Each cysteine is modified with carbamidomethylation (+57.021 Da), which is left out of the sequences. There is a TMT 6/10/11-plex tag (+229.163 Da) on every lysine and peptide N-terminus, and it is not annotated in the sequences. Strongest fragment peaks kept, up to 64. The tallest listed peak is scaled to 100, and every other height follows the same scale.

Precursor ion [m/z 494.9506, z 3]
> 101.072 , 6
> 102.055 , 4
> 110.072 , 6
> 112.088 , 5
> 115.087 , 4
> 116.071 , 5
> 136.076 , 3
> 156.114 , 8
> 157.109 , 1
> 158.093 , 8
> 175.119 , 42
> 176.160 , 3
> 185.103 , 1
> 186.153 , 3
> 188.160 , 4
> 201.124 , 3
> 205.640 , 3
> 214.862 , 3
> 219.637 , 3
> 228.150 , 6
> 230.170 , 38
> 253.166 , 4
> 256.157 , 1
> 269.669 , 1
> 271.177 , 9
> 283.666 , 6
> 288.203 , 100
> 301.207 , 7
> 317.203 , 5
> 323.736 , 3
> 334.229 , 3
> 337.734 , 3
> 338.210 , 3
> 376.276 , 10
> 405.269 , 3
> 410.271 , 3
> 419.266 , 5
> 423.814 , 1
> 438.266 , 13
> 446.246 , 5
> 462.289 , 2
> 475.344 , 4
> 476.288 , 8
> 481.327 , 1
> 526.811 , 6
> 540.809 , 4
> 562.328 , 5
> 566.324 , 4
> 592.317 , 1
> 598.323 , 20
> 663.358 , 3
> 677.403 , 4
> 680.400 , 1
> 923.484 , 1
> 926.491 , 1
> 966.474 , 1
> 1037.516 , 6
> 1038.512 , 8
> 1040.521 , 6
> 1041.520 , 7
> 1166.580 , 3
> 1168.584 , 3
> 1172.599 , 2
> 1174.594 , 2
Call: SKYNEDIR (confidence 99%)
Mods: only the fixed ones
Molecular formula: C59[13C]8H109N15[15N]2O20
Precursor mass error: +3.8 ppm
Share of listed intensity explained: 57%
Bond coverage: 7 of 7
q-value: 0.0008
Source protein: Mitochondrial fission 1 protein (Fis1, Q9CQ92)
Protein's organism: Mus musculus
Observed mass: 1481.830 Da
Residues the ladder does not order: none
Assignments: 175.119 y1, 288.203 y2, 317.203 b1, 337.734 b2²⁺, 419.266 b3²⁺, 476.288 b4²⁺, 540.809 b5²⁺, 598.323 b6²⁺, 157.109 y1-H2O, 158.093 y1-NH3, 271.177 y2-NH3, 102.055 immonium E, 112.088 immonium R-NH3, 136.076 immonium Y, 230.170 intact tag

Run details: Source species: Mus musculus. Experimental condition: material: skeletal muscle. The protein sample was treated with trypsin for digestion. The instrument in this experiment was Q Exactive HF.